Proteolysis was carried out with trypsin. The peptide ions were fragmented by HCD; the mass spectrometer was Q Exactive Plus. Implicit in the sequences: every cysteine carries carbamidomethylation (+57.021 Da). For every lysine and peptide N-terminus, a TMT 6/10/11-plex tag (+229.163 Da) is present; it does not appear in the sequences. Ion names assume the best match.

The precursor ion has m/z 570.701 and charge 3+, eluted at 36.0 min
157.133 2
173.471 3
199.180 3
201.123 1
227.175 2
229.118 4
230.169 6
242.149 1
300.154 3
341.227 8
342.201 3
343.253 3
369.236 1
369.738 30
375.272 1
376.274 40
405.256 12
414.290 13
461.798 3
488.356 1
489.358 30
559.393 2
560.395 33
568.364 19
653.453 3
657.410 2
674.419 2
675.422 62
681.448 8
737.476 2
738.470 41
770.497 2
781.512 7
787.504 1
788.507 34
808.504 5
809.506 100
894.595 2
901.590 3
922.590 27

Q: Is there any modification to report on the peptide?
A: The answer is no.

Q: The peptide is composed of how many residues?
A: 13 residues in total.

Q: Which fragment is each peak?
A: y1+ at 376.274, y2+ at 489.358, y3+ at 560.395, y4+ at 675.422, y5+ at 788.507, y6+ at 901.590, b1+ at 343.253, b2+ at 414.290, b4+ at 568.364, b5+ at 681.448, b6+ at 738.470, b7+ at 809.506, b8+ at 922.590, y4-H2O+ at 657.410, y5-H2O+ at 770.497, a5+ at 653.453, a7+ at 781.512, a8+ at 894.595, int(II-CO) at 199.180, int(ID-CO) at 201.123, int(II) at 227.175, int(ID) at 229.118, int(LGA) at 242.149, int(IDA) at 300.154, int(IID) at 342.201, cleaved tag at 230.169

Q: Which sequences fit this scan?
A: LAPGLGAIIDALK
Probability: 0.99
Close rivals: nothing close

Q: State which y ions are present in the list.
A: y1, y2, y3, y4, y5 and y6.